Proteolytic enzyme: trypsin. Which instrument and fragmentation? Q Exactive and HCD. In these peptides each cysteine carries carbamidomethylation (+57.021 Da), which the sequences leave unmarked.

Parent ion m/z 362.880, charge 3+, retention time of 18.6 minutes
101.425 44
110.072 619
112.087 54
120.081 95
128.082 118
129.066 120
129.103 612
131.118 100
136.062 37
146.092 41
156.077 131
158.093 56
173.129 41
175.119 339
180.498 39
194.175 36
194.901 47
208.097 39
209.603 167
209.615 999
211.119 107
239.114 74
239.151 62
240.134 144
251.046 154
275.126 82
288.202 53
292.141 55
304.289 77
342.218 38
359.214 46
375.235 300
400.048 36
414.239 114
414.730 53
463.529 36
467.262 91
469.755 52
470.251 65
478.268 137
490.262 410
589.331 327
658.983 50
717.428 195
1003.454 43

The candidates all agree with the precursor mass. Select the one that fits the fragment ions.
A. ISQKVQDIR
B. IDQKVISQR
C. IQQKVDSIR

Choose C, IQQKVDSIR.

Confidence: 99%
Identified fragments:
y4	490.262
y1	175.119
y5	589.331
y3	375.235
y6	717.428
y8-H2O^2+	478.268
y7-H2O^2+	414.239
y1-NH3	158.093
R-NH3 immonium	112.087
y7-NH3^2+	414.730
y2	288.202
y6^2+	359.214
a3	342.218